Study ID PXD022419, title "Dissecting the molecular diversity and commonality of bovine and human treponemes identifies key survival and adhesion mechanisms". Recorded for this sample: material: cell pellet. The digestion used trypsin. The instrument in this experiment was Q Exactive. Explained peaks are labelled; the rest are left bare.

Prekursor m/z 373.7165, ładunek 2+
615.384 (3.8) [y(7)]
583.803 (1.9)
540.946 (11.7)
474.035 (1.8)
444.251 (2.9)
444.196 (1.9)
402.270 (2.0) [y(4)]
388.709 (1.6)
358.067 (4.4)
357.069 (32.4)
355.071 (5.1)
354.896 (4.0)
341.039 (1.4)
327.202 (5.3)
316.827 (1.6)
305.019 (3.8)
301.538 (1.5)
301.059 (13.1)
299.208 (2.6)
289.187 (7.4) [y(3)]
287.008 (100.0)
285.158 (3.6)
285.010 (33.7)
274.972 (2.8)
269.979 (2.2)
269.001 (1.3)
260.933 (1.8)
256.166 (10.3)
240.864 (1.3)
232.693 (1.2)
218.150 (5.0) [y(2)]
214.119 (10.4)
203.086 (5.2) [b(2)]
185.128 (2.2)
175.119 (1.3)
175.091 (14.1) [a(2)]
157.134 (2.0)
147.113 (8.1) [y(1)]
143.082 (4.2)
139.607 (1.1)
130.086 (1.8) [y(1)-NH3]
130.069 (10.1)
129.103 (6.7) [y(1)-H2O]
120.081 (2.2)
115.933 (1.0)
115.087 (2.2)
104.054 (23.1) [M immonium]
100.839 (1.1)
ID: MAAALAAK (98%)
Modifications: none
Monoisotopic mass: 745.4156 Da
Error: +3.7 ppm
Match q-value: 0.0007